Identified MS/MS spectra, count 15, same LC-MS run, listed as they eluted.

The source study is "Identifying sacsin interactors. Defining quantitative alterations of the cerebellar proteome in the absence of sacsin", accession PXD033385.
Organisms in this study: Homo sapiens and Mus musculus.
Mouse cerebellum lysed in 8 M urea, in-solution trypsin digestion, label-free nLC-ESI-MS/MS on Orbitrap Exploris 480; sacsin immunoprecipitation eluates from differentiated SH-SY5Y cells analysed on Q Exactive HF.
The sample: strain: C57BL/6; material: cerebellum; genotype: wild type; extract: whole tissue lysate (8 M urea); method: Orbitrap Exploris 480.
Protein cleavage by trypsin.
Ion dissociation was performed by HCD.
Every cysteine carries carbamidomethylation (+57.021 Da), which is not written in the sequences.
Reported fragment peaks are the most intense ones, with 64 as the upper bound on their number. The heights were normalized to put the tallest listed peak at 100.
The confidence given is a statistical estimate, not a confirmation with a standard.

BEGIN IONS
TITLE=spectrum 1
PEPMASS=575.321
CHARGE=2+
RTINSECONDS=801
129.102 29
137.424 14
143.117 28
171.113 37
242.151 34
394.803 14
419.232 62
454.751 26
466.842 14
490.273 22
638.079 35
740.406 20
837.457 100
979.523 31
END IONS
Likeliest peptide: VAAAPPRQPDK
Reliability: high, 90%
Formula: C50H84N16O15
Species: Mus musculus
Matched peaks: y1-18 at 129.102 | a2 at 143.117 | b2 at 171.113 | b3 at 242.151 | y7^2+ at 419.232 | y8^2+ at 454.751 | y9^2+ at 490.273 | y6 at 740.406 | y7 at 837.457 | y9 at 979.523

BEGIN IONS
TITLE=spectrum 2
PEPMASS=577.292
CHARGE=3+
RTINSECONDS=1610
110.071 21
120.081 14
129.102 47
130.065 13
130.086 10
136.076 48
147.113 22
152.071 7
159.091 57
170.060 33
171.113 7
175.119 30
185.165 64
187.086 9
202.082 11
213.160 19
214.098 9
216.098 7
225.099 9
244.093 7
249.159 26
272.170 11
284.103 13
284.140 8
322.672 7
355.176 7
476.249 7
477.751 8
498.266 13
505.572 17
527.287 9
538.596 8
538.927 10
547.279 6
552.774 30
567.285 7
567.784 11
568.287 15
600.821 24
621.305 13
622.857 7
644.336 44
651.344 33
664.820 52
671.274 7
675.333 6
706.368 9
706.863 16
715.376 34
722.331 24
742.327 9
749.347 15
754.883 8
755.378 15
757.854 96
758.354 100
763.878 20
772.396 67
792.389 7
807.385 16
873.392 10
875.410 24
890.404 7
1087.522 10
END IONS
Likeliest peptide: WNQTFVYSHVHRR
Reliability: very high, 99%
Formula: C79H112N26O19
Matched peaks: imm(H) at 110.071 | imm(F) at 120.081 | imm(Y) at 136.076 | imm(W) at 159.091 | y1 at 175.119 | b2-17 at 284.103 | internal QTFV at 476.249 | y7^2+ at 477.751 | y8^2+ at 527.287 | y9^2+ at 600.821 | y10^2+ at 651.344 | y11-18^2+ at 706.368 | y11-17^2+ at 706.863 | y11^2+ at 715.376 | b6-18 at 758.354 | y12-17^2+ at 763.878 | y12^2+ at 772.396

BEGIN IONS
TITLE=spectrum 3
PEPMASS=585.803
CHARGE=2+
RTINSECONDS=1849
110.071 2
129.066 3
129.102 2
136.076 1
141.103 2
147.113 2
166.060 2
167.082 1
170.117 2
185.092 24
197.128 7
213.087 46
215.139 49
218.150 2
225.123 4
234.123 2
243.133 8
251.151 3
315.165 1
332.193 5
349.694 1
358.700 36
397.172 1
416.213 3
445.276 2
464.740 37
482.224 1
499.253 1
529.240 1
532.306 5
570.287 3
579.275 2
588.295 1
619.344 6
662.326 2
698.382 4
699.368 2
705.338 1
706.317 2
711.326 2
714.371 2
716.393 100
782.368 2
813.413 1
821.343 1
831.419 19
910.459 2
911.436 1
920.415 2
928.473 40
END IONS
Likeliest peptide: EIPDPSSINAK
Reliability: very high, 99%
Formula: C50H83N13O19
Species: Mus musculus
Matched peaks: y1-18 at 129.102 | y1 at 147.113 | internal PS-18 at 167.082 | internal PS at 185.092 | internal PD at 213.087 | a2 at 215.139 | y2 at 218.150 | b2-18 at 225.123 | b2 at 243.133 | y3-17 at 315.165 | y3 at 332.193 | y7-18^2+ at 349.694 | y7^2+ at 358.700 | internal PDPS at 397.172 | y8^2+ at 416.213 | y4 at 445.276 | y9^2+ at 464.740 | internal PSSIN at 499.253 | y5 at 532.306 | internal PSSINA at 570.287 | y6 at 619.344 | y7-18 at 698.382 | y7-17 at 699.368 | y7 at 716.393 | y8-18 at 813.413 | y8 at 831.419 | y9-18 at 910.459 | y9 at 928.473

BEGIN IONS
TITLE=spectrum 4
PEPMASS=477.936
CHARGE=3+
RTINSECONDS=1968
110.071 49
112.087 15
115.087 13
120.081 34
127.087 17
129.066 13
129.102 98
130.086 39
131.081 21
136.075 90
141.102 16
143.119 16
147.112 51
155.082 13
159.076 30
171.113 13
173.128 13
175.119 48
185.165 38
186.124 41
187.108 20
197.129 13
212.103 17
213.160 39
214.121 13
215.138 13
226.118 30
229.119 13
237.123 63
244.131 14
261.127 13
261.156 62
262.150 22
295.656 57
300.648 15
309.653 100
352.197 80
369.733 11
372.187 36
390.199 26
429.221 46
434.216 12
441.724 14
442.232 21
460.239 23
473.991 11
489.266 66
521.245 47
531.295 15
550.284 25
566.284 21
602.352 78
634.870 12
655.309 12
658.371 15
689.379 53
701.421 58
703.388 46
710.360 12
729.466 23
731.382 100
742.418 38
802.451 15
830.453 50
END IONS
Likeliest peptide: YNRSPIVLVENK
Reliability: very high, 99%
Formula: C64H106N18O19
Matched peaks: imm(R-17) at 112.087 | y1-18 at 129.102 | y1-17 at 130.086 | y2^2+ at 131.081 | imm(Y) at 136.075 | y1 at 147.112 | internal IV-28 at 185.165 | internal IV at 213.160 | internal VE at 229.119 | y2-17 at 244.131 | b4^2+ at 261.127 | y2 at 261.156 | b5-18^2+ at 300.648 | b5^2+ at 309.653 | y3-18 at 372.187 | y3 at 390.199 | b3 at 434.216 | y4 at 489.266 | b4 at 521.245 | y5 at 602.352 | y11^2+ at 634.870 | y6 at 701.421 | a6 at 703.388 | b6 at 731.382 | b7 at 830.453

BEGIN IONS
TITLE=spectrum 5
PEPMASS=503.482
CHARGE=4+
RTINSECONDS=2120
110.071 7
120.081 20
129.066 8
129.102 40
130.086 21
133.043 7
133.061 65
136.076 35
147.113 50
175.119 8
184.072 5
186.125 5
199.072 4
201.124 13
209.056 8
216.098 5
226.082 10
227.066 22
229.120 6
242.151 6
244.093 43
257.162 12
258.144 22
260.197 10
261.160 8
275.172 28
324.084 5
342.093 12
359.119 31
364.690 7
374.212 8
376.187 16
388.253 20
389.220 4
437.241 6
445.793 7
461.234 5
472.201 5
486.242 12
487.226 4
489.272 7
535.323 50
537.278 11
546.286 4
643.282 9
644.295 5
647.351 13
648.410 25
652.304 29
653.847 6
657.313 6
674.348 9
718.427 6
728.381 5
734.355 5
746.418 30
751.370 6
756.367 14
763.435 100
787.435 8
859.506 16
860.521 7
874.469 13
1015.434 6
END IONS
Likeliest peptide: NVDKNDEAEYVCIAENK
Reliability: high, 90%
Formula: C83H131N23O33S
Species: Mus musculus
Matched peaks: y1-18 at 129.102 | y1-17 at 130.086 | imm(C(cam)) at 133.043 | imm(Y) at 136.076 | y1 at 147.113 | a2 at 186.125 | b4^2+ at 229.120 | y2 at 261.160 | y4 at 461.234 | y6 at 734.355 | b9 at 1015.434
Further peaks fit a co-eluting peptide: DQDIFIQK [z=2] - b2 at 244.093 | y2 at 275.172 | b3 at 359.119 | y3 at 388.253 | b4 at 472.201 | y4 at 535.323 | y5 at 648.410 | y6 at 763.435

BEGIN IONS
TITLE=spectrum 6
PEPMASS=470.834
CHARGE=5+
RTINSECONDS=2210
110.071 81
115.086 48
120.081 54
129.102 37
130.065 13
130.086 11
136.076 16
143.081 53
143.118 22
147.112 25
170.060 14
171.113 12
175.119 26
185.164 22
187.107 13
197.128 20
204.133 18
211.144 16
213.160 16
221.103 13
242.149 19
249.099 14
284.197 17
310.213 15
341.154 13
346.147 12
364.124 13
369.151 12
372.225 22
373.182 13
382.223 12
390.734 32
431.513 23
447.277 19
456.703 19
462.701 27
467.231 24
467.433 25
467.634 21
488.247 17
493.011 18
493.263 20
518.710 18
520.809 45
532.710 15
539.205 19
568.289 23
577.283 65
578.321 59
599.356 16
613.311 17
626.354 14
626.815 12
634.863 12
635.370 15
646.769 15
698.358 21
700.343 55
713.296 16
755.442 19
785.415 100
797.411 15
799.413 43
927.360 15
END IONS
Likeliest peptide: EHDYRDEHLDFIQAHLRR
Reliability: high, 90%
Formula: C102H152N34O31
Species: Mus musculus
Matched peaks: imm(H) at 110.071 | imm(F) at 120.081 | imm(Y) at 136.076 | y1 at 175.119 | b2-18 at 249.099 | b3-18 at 364.124 | y6-17^2+ at 382.223 | y6^2+ at 390.734 | y7^2+ at 447.277 | precursor-18^5+ at 467.231 | precursor-17^5+ at 467.433 | precursor-17^5+ M+1 at 467.634 | y8^2+ at 520.809 | b8-18^2+ at 532.710 | y9^2+ at 578.321 | y10-17^2+ at 626.354 | y10^2+ at 634.863 | y5-17 at 635.370 | b10-18^2+ at 646.769 | b7-18 at 927.360

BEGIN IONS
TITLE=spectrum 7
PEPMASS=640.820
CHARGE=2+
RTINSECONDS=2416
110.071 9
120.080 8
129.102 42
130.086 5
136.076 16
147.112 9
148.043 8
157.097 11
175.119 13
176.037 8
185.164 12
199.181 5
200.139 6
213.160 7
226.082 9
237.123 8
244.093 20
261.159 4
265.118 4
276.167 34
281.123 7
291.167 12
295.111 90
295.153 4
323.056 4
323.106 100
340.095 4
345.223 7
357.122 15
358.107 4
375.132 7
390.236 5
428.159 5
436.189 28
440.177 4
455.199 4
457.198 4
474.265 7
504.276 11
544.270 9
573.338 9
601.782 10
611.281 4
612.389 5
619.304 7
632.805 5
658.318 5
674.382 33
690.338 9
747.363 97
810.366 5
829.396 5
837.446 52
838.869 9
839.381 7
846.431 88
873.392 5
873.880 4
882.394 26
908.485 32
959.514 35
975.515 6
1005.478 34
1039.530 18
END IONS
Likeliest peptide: (pyro)-QRGFVVGYDTR
Reliability: high, 85%
Formula: C57H85N17O17
Matched peaks: imm(F) at 120.080 | imm(Y) at 136.076 | y1 at 175.119 | y2 at 276.167 | b4-17 at 455.199 | y5 at 611.281 | b9 at 1005.478

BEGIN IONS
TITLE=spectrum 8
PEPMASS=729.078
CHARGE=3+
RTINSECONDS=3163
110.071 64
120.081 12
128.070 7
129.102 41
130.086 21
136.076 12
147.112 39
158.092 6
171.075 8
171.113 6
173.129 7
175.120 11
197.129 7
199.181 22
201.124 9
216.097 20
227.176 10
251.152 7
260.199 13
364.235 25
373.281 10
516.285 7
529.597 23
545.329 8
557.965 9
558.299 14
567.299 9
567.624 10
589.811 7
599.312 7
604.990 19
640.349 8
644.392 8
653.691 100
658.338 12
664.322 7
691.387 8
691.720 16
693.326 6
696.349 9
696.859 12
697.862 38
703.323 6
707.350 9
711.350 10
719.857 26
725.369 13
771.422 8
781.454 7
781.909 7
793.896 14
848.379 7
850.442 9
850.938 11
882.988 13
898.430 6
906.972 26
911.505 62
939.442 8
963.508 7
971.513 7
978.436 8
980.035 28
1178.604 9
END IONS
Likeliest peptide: ILHGGMIDRQGLLHVGDIIK
Reliability: very high, 99%
Formula: C97H165N29O26S
Matched peaks: imm(H) at 110.071 | y1-18 at 129.102 | y1-17 at 130.086 | y1 at 147.112 | a2 at 199.181 | b2 at 227.176 | y2 at 260.199 | b3 at 364.235 | y3 at 373.281 | y5 at 545.329 | b11^2+ at 589.811 | y6 at 644.392 | y18^3+ at 653.691 | y19^3+ at 691.387 | y19^3+ M+1 at 691.720 | b14^2+ at 771.422 | y7 at 781.454 | y16^2+ at 882.988 | b17^2+ at 906.972 | y17^2+ at 911.505 | b18^2+ at 963.508 | y18-17^2+ at 971.513 | y18^2+ at 980.035 | b11 at 1178.604

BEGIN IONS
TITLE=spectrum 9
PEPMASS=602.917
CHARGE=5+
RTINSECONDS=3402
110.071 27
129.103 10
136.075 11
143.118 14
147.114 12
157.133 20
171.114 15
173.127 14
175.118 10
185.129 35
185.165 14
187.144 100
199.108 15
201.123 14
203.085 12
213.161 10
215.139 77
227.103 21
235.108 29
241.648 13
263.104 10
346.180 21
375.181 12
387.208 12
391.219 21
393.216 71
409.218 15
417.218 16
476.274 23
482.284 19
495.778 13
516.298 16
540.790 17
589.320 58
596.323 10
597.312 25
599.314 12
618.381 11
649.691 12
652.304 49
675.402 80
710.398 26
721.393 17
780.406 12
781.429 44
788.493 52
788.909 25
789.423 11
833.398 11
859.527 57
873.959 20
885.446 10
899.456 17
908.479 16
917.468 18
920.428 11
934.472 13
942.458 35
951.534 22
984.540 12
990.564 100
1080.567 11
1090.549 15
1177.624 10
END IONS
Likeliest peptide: ASLHGGEPTTIIRQDLGSPEGIALDHLGR
Reliability: very high, 99%
Formula: C129H212N40O43
Species: Mus musculus
Matched peaks: imm(H) at 110.071 | y1 at 175.118 | y4^2+ at 241.648 | b8^2+ at 375.181 | y7^2+ at 391.219 | y11^3+ at 393.216 | b4 at 409.218 | y9^2+ at 476.274 | y4 at 482.284 | y10^2+ at 540.790 | b12^2+ at 589.320 | y5 at 597.312 | precursor-18^5+ at 599.314 | y18^3+ at 649.691 | b7 at 652.304 | y6 at 710.398 | b15-17^2+ at 780.406 | y7 at 781.429 | b15^2+ at 788.909 | b17^2+ at 873.959 | b18-18^2+ at 908.479 | b18^2+ at 917.468 | y9 at 951.534 | y10 at 1080.567 | b12 at 1177.624

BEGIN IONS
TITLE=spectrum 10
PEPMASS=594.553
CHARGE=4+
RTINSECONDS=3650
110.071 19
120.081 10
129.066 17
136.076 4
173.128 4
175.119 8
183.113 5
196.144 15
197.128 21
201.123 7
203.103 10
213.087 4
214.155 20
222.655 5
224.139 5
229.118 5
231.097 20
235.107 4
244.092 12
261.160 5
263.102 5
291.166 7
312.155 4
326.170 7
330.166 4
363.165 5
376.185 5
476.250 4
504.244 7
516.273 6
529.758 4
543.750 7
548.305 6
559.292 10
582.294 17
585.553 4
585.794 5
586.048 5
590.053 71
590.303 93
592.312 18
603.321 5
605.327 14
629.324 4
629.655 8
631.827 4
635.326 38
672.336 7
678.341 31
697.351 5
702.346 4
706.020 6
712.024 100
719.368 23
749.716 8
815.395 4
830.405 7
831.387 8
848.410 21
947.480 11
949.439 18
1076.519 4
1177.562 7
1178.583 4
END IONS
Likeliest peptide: QITEEVERQVSTAMAEEIRR
Reliability: very high, 99%
Formula: C97H167N31O36S
Matched peaks: y1 at 175.119 | internal EV-28 at 201.123 | internal TE-28 at 203.103 | internal TE-18 at 213.087 | a2 at 214.155 | y3^2+ at 222.655 | b2-18 at 224.139 | internal EV at 229.118 | internal TE at 231.097 | b3-17 at 326.170 | y13^3+ at 516.273 | y14^3+ at 559.292 | y10^2+ at 582.294 | precursor-18^4+ at 590.053 | precursor-17^4+ at 590.303 | y15^3+ at 592.312 | y11^2+ at 631.827 | y16^3+ at 635.326 | y17^3+ at 678.341 | y18^3+ at 712.024 | y19^3+ at 749.716
Further peaks fit a co-eluting peptide: GADFLVTEVENGGSLGSK [z=3] - b2 at 129.066 | b3 at 244.092 | y3 at 291.166 | b5 at 504.244 | y6 at 548.305 | y7 at 605.327 | y8 at 719.368 | y9 at 848.410 | y10 at 947.480 | y11 at 1076.519 | y12 at 1177.562

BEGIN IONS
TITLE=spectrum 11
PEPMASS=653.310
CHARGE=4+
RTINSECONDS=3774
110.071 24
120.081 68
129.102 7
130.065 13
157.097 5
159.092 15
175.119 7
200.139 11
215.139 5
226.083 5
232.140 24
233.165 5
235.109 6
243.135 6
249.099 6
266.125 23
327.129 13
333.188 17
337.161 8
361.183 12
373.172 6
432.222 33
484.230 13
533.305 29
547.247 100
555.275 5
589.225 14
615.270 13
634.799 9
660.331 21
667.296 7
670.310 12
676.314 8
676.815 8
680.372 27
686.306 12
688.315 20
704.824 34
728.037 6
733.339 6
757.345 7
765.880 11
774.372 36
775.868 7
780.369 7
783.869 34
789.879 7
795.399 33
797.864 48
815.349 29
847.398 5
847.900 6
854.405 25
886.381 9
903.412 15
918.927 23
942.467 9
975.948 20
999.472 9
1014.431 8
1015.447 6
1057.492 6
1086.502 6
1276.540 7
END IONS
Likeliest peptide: HQAFMAELASHQGWLENIDAEGR
Reliability: very high, 99%
Formula: C113H168N34O36S
Species: Mus musculus
Matched peaks: imm(H) at 110.071 | imm(F) at 120.081 | imm(W) at 159.092 | y1 at 175.119 | internal EL-28 at 215.139 | y2 at 232.140 | internal EL at 243.135 | b2-17 at 249.099 | b2 at 266.125 | b3 at 337.161 | y3 at 361.183 | y4 at 432.222 | b4 at 484.230 | y5 at 547.247 | b5 at 615.270 | y6 at 660.331 | b12^2+ at 676.314 | b12^2+ M+1 at 676.815 | b6 at 686.306 | b13^2+ at 704.824 | y7-17 at 757.345 | y7 at 774.372 | b14^2+ at 797.864 | b7 at 815.349 | b15^2+ at 854.405 | y8-17 at 886.381 | y8 at 903.412 | b16^2+ at 918.927 | b17^2+ at 975.948 | b9 at 999.472 | b10 at 1086.502
Further peaks fit a co-eluting peptide: VGDTSLDPNDFDFTVTGR [z=3] - b2 at 157.097 | y3 at 333.188 | b4 at 373.172 | y5 at 533.305 | y6 at 680.372 | b7 at 688.315 | y7 at 795.399 | y8 at 942.467 | b10 at 1014.431 | y9 at 1057.492 | b12 at 1276.540

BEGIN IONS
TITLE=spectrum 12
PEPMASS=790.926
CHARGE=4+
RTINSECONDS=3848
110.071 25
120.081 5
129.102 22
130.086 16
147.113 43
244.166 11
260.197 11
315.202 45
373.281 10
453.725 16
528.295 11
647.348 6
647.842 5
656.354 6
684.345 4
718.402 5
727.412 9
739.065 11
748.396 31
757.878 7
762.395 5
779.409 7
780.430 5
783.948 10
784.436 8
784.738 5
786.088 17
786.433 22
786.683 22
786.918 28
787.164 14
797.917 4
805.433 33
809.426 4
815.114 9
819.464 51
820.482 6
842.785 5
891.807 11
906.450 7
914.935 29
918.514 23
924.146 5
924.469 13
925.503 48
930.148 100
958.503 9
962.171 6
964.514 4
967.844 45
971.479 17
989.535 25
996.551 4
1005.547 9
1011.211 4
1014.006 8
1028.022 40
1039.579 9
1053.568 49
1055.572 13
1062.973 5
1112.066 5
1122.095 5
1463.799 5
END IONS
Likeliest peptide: IREILAETIREELAPDQQHLSTEDLIK
Reliability: very high, 99%
Formula: C137H230N38O47
Matched peaks: imm(H) at 110.071 | y1-18 at 129.102 | y1-17 at 130.086 | y1 at 147.113 | y2 at 260.197 | y3 at 373.281 | y9^2+ at 528.295 | y11-18^2+ at 647.348 | y11-17^2+ at 647.842 | y11^2+ at 656.354 | y6 at 718.402 | b12^2+ at 727.412 | b19^3+ at 748.396 | y13^2+ at 762.395 | y20^3+ at 779.409 | b13^2+ at 783.948 | b20^3+ at 786.088 | precursor-18^4+ at 786.433 | precursor-17^4+ at 786.683 | y14^2+ at 797.917 | y7 at 805.433 | b21^3+ at 815.114 | b14^2+ at 819.464 | b23^3+ at 891.807 | y8 at 918.514 | b16^2+ at 925.503 | b24^3+ at 930.148 | y25^3+ at 964.514 | b25^3+ at 967.844 | b17^2+ at 989.535 | b26^3+ at 1005.547 | b18^2+ at 1053.568 | y9 at 1055.572 | b19^2+ at 1122.095

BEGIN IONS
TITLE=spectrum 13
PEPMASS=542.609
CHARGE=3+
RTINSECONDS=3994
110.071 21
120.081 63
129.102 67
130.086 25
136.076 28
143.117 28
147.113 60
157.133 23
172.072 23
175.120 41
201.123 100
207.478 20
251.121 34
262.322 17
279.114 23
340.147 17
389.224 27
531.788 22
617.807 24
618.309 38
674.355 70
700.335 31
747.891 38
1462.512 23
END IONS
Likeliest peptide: MFLGDAVDVFEARR
Reliability: high, 90%
Formula: C72H112N20O21S
Matched peaks: imm(F) at 120.081 | y1 at 175.120 | a2 at 251.121 | b2 at 279.114 | y6^2+ at 389.224 | y9^2+ at 531.788 | y11^2+ at 617.807 | y12^2+ at 674.355 | y13^2+ at 747.891

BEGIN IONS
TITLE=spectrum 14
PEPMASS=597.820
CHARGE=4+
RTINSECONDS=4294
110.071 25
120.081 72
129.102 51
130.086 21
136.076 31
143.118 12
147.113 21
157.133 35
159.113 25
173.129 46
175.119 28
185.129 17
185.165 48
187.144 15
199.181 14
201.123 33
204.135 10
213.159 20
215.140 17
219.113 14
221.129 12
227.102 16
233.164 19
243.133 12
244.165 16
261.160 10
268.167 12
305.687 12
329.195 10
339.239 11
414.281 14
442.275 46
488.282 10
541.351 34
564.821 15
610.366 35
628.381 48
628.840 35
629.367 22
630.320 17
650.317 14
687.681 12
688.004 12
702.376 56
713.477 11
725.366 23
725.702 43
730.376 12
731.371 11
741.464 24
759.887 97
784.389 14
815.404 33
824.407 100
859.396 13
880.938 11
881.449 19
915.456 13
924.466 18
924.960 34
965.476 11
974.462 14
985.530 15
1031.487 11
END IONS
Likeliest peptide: RATIVSLEDFEQRLNQAIER
Reliability: very high, 99%
Formula: C102H170N32O34
Matched peaks: imm(F) at 120.081 | internal AI-28 at 157.133 | internal SL-28 at 173.129 | y1 at 175.119 | internal AI at 185.129 | internal IV-28 at 185.165 | internal TI-28 at 187.144 | internal SL at 201.123 | internal IV at 213.159 | internal TI at 215.140 | internal LE at 243.133 | b6-18^2+ at 305.687 | b3 at 329.195 | a4 at 414.281 | b4 at 442.275 | y4 at 488.282 | b5 at 541.351 | b6-18 at 610.366 | b6 at 628.381 | y10^2+ at 628.840 | y11^2+ at 702.376 | y6 at 730.376 | b7 at 741.464 | y12^2+ at 759.887 | y13-18^2+ at 815.404 | y13^2+ at 824.407 | y14^2+ at 880.938 | y15-18^2+ at 915.456 | y15^2+ at 924.466 | y15^2+ M+1 at 924.960 | y16-17^2+ at 965.476 | b9 at 985.530

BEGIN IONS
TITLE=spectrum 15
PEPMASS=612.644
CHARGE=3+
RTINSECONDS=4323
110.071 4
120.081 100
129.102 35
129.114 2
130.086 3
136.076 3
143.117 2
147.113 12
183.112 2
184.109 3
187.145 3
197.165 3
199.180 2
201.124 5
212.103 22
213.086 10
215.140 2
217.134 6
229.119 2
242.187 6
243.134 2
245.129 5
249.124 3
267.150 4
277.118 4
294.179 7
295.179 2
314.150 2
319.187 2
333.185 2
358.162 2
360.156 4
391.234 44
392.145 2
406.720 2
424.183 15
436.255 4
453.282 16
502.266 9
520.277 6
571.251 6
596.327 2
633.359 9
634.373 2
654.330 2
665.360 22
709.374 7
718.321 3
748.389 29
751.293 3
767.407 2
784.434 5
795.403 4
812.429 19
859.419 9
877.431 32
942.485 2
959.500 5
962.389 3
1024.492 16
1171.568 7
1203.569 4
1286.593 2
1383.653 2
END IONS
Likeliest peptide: KIPNPDFFEDLEPFK
Reliability: very high, 99%
Formula: C88H126N18O25
Species: Mus musculus
Matched peaks: imm(F) at 120.081 | y1-18 at 129.102 | y1-17 at 130.086 | y1 at 147.113 | internal PN-28 at 184.109 | internal DL-28 at 201.124 | internal PN at 212.103 | internal PD at 213.086 | internal LE-28 at 215.140 | internal PF-28 at 217.134 | internal DL at 229.119 | b2 at 242.187 | internal LE at 243.134 | internal PF at 245.129 | internal FE-28 at 249.124 | internal FE at 277.118 | y2 at 294.179 | b6^2+ at 333.185 | internal EDL at 358.162 | internal PDF at 360.156 | y3 at 391.234 | internal FED at 392.145 | b7^2+ at 406.720 | internal PNPD at 424.183 | b4-17 at 436.255 | b4 at 453.282 | y4-18 at 502.266 | y4 at 520.277 | internal PNPDF at 571.251 | y5 at 633.359 | b6 at 665.360 | internal PNPDFF at 718.321 | y6 at 748.389 | internal PDFFED at 751.293 | a7 at 784.434 | b7-17 at 795.403 | b7 at 812.429 | y7-18 at 859.419 | y7 at 877.431 | b8 at 959.500 | y8 at 1024.492 | y9 at 1171.568 | b10 at 1203.569 | y10 at 1286.593 | y11 at 1383.653